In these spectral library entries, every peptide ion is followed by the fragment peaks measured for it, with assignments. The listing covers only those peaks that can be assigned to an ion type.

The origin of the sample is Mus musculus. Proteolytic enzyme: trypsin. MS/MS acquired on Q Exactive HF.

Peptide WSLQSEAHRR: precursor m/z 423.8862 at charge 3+
101.071/1250 = immonium Q;
102.055/533 = immonium E;
110.071/4370 = immonium H;
112.087/384 = immonium R-NH3;
159.092/6567 = immonium W;
175.119/3599 = y1;
270.161/978 = y4 2+;
274.119/437 = b2;
378.198/1631 = y6 2+;
418.211/1575 = prec-NH3 3+;
433.719/502 = y7-NH3 2+;
442.229/2159 = y7 2+;
498.771/3855 = y8 2+;
533.278/414 = y9-H2O 2+;
533.776/1367 = y9-NH3 2+;
542.286/10000 = y9 2+;
738.362/526 = y6-NH3
Conf.: 0.99

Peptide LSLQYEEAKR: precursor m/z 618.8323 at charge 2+
101.071/2388 = immonium Q;
175.119/4541 = y1;
201.123/8471 = b2;
632.338/3283 = y5;
795.398/10000 = y6;
923.461/2994 = y7
Conf.: 0.99